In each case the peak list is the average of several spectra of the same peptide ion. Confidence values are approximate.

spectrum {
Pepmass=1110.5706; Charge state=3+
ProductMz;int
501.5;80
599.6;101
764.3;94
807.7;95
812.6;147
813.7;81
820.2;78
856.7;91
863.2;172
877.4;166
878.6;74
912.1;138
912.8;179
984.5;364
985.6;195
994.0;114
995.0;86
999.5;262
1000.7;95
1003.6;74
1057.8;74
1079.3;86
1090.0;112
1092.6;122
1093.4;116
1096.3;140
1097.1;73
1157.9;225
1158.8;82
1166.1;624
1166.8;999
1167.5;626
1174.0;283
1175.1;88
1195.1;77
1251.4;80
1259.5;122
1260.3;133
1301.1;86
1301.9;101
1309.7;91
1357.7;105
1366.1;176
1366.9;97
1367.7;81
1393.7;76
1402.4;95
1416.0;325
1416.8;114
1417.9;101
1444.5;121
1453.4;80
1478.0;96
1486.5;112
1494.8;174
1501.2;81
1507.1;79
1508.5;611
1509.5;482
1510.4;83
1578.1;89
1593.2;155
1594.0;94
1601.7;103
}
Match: RVLENAEGDRTTPSIIAYTQDGETLVGQPAK (0.99)
Mods: none
Formula: C142H233N41O51
Calculated mass: 3328.6899 Da
Explained intensity: 38%
Organism: Escherichia coli
Order taken from the database: R1-E7, G8-D9, R10-I15, I16-A17, T19-D21, G22-T24, P29-K31
Peak assignments:
599.6 → y6
812.6 → b7
820.2 → b15 2+
877.4 → b16 2+ or y25-H2O 3+
912.8 → b17 2+
984.5 → b9
985.6 → b9 iso1
994.0 → b18 2+
999.5 → y10
1166.1 → b21 2+
1174.0 → y22 2+
1259.5 → b23 2+ or y24 2+
1309.7 → b24 2+
1366.1 → b25 2+
1416.0 → b26 2+
1444.5 → b27 2+
1508.5 → b28 2+

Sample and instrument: Taxon: Escherichia coli. These are CID spectra. Fragments were measured at unit resolution, so match them within 0.5 m/z.